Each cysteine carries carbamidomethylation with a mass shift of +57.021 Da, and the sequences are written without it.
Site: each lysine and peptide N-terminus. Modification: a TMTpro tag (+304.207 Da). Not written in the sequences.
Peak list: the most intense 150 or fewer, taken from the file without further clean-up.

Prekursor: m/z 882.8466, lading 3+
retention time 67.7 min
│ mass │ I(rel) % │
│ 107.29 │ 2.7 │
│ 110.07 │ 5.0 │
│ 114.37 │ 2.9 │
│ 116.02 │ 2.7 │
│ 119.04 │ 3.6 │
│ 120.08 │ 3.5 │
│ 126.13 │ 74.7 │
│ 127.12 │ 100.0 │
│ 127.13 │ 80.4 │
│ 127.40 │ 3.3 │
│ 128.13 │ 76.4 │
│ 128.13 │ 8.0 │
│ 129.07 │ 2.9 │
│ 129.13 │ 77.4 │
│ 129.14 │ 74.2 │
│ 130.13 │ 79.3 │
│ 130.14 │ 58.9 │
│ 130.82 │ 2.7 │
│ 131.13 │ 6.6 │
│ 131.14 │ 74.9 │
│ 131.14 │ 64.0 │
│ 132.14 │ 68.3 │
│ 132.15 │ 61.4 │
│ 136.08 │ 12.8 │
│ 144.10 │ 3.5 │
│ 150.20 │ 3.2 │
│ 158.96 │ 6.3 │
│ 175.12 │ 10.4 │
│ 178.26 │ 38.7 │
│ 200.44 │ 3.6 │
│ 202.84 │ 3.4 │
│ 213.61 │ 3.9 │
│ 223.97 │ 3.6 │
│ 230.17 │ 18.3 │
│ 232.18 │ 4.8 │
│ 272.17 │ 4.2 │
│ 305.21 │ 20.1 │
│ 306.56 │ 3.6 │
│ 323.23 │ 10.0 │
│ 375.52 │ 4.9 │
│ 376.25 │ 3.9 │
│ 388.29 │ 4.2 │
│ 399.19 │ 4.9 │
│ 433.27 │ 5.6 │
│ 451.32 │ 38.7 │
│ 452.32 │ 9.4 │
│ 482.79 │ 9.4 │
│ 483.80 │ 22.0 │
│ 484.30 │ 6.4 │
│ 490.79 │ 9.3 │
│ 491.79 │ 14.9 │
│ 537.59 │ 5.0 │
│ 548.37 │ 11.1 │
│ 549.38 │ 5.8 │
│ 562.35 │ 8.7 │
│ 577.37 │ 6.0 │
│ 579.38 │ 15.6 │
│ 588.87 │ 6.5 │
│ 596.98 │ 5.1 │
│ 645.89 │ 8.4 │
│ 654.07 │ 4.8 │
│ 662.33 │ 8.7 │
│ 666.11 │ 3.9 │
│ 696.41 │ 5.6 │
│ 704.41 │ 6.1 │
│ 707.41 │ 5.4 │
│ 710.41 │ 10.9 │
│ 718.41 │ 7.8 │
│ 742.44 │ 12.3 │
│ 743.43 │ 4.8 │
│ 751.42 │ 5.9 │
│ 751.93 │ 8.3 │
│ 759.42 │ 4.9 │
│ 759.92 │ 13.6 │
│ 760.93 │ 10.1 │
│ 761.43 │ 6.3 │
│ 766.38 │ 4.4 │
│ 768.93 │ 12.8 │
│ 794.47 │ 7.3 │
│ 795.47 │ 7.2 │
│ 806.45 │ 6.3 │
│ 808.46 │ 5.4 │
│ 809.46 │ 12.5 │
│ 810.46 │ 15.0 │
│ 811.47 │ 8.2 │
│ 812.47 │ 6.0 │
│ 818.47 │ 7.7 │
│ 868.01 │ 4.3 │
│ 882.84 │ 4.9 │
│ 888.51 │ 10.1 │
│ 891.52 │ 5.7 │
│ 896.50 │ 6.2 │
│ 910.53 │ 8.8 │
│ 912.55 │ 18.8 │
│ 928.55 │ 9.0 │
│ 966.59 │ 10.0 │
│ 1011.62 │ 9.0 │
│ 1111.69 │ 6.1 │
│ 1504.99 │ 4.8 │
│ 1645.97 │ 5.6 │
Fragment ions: nothing assigned
Ranked matches: unidentified

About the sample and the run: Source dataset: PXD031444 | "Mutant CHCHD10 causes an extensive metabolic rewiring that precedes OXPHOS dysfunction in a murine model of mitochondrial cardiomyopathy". organism=Mus musculus. Recorded for this sample: material: heart. Proteins were subjected to digestion with trypsin. How were the spectra acquired? On Orbitrap Fusion Lumos, using HCD.